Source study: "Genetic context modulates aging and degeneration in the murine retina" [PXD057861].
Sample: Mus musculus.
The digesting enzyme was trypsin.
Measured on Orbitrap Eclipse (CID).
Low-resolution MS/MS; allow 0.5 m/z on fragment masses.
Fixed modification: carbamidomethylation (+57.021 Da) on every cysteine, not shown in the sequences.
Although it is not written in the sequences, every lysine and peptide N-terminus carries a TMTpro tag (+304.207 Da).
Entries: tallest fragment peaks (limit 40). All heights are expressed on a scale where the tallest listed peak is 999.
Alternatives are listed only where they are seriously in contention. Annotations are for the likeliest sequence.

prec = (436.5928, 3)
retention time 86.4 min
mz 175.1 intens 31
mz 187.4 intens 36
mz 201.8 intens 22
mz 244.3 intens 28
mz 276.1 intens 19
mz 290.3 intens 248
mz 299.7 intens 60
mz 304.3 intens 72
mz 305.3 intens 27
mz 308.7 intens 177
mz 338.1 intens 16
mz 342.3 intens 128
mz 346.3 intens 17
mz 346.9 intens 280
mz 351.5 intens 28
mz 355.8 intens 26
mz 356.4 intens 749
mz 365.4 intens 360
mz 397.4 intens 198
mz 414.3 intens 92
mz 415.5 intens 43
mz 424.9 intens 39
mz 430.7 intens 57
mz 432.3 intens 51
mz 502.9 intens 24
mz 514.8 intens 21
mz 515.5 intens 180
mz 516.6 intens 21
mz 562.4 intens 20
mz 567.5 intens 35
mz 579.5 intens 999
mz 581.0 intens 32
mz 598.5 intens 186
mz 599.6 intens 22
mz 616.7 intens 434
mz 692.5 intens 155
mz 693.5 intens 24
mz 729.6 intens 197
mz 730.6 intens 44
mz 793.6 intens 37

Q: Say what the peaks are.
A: 304.3: y2 +ER; 432.3: y3 +Q; 579.5: y4 +F; 290.3: y4^2; 692.5: y5 +I; 346.9: y5^2; 793.6: y6 +T; 397.4: y6^2; 515.5: b2 +PI; 616.7: b3 +T; 729.6: b4 +I; 365.4: b4^2; 567.5: b7^2 +FQE; 414.3: y3-18; 598.5: b3-18; 356.4: b4-18^2; 516.6: b2+i; 599.6: b3-18+i; 693.5: y5+i; 730.6: b4+i

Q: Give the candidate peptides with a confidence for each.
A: PITIFQER
Certainty: 99%
Close rivals: none

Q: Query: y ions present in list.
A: y2, y3, y4, y5 and y6.

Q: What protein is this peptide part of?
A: Glyceraldehyde-3-phosphate dehydrogenase (Gapdh, P16858), residues 71 to 78; it is shared, with other genes numbering 2.

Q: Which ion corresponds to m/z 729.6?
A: mz=729.6; ion=b4; description=the first 4 residues (PITI), charge 1+

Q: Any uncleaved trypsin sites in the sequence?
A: There are none.